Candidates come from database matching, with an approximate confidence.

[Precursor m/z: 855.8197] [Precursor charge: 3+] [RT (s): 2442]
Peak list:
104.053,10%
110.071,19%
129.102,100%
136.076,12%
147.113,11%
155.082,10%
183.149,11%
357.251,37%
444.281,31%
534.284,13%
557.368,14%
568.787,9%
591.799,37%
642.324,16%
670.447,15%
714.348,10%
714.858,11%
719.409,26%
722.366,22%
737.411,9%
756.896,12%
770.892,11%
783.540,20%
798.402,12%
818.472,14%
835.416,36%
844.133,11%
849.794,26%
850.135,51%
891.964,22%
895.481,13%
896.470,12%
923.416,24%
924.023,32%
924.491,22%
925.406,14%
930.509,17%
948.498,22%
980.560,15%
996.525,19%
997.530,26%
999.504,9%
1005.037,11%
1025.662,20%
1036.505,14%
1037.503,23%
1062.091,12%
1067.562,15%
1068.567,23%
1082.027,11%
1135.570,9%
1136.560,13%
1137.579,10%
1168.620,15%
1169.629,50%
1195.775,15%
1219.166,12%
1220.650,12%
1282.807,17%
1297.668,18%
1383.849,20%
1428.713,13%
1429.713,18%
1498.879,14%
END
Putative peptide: KVNTYLPNHDTSGLEILILSPLK
Posterior probability: 0.99
Formula: C117H193N29O35
Error: +6.2 ppm
Share of listed intensity explained: 64%
Backbone bonds with an ion: 19 of 22
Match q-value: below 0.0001
Taxon: Cellulophaga lytica
Observed mass: 2564.437 Da
Stretches of unproven order: N3-T4, P7-N8, P21-L22
Annotation:
- 147.11: y1
- 357.25: y3
- 444.28: y4
- 557.37: y5
- 670.45: y6
- 783.54: y7
- 1025.66: y9
- 1195.78: y11
- 1282.81: y12
- 1383.85: y13
- 1498.88: y14
- 818.47: y15^2
- 924.02: y17^2
- 980.56: y18^2
- 1062.09: y19^2
- 1169.63: y21^2
- 1219.17: y22^2
- 719.41: b6
- 930.51: b8
- 1067.56: b9
- 534.28: b9^2
- 591.80: b10^2
- 642.32: b11^2
- 714.35: b13^2
- 770.89: b14^2
- 835.42: b15^2
- 891.96: b16^2
- 948.50: b17^2
- 1005.04: b18^2
- 129.10: y1-H2O
- 996.53: b18-NH3^2
- 850.14: p-NH3^3
- 110.07: imm. H
- 136.08: imm. Y
Further peaks fit a co-eluting peptide: ATTKEDYNIVMQTATSAFKTWR [z=3] - y5 737.41, y7 895.48, b8 923.42, b10 1135.57, y10 1168.62

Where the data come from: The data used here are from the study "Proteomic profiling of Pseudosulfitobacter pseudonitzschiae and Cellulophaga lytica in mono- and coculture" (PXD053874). Organisms in this study: Cellulophaga lytica and Pseudosulfitobacter pseudonitzschiae. Conditions of this sample: material: cells from agar colonies; medium: RMAR agar (1.2% agar). Proteins were proteolysed with trypsin. Fragment spectra were generated by HCD and measured on Orbitrap Exploris 480.